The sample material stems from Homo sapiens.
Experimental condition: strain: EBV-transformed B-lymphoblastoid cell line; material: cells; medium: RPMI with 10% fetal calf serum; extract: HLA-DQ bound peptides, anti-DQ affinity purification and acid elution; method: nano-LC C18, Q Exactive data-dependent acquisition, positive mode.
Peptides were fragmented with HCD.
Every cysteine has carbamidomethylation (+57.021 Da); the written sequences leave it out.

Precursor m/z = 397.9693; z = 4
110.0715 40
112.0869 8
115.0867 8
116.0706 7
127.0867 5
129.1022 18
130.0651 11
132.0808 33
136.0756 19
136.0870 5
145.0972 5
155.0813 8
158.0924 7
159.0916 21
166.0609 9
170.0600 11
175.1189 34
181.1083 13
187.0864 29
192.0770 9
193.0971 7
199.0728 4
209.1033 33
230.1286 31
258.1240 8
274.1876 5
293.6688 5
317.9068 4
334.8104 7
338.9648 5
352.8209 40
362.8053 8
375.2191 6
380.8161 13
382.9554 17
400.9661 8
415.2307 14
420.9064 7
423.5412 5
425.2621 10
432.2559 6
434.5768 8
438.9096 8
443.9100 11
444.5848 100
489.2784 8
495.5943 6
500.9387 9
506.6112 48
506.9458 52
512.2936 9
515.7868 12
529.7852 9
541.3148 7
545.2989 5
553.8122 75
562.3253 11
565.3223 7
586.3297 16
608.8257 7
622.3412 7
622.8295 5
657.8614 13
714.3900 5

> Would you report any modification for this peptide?
Negative.

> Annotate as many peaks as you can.
immonium H	110.07
immonium R-NH3	112.09
internal PG-CO	127.09
internal PG	155.08
y1-NH3	158.09
immonium W	159.09
y1	175.12
internal AH-CO	181.11
internal AH	209.10
a2	230.13
b2	258.12
y2	274.19
y6^2+	293.67
y11^3+	375.22
y4-NH3	415.23
y12^3+	420.91
y4	432.26
y13^3+	444.58
y5	489.28
y14^3+	506.61
y14^3+ M+1	506.95
y11-NH3^2+	553.81
y11^2+	562.33
y6	586.33
y12-NH3^2+	622.34
b12^2+	622.83
y13-NH3^2+	657.86
y8	714.39

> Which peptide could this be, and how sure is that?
{"AWAHPRRGAPGSAVR": "99%"}

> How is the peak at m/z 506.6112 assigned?
m/z 506.6112 is y14^3+: the last 14 residues (WAHPRRGAPGSAVR), charge 3+.

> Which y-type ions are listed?
y1, y2, y4, y5, y6, y8, y11, y12, y13 and y14.

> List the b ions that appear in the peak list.
b2 and b12.

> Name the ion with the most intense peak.
The peak at m/z 444.5848 belongs to y13^3+, i.e. the last 13 residues (AHPRRGAPGSAVR), charge 3+.